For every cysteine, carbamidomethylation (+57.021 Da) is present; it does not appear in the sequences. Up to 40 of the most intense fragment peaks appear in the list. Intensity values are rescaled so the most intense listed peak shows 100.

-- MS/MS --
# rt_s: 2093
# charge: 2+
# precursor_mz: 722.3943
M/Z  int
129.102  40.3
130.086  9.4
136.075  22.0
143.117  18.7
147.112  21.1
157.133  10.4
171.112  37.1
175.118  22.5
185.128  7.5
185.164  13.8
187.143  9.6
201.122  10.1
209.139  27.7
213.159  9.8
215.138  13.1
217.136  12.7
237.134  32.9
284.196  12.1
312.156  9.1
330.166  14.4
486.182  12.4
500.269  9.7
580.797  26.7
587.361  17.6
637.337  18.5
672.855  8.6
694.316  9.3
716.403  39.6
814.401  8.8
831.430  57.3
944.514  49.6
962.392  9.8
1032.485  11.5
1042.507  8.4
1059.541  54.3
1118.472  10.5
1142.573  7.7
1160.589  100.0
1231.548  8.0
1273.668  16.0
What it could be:
- VAITDIDEGRLNK, probability 0.99
Formula: C61H106N18O22
Calculated mass: 1442.7729 Da
Intensity explained: 75%
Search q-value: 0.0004
Neutral mass: 1442.774 Da
Peaks accounted for:
1160.589 y10
831.430 y7
1059.541 y9
944.514 y8
129.102 y1-H2O
716.403 y6
171.112 b2
580.797 y10^2+
147.112 y1
143.117 a2
637.337 y11^2+
587.361 y5
1273.668 y11
330.166 internal ITD
215.138 internal IT
284.196 b3
157.133 internal AI-CO
500.269 b5
187.143 internal IT-CO
130.086 y1-NH3
312.156 internal ITD-H2O
814.401 y7-NH3
672.855 y12^2+
1042.507 y9-NH3
1142.573 y10-H2O
185.128 internal AI

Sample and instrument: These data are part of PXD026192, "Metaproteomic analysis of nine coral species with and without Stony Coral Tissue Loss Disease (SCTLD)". Sample details: organism: Meandrina meandrites; material: coral nubbin (tissue with skeleton). Protein cleavage by trypsin. Spectra were acquired on Orbitrap Fusion Lumos.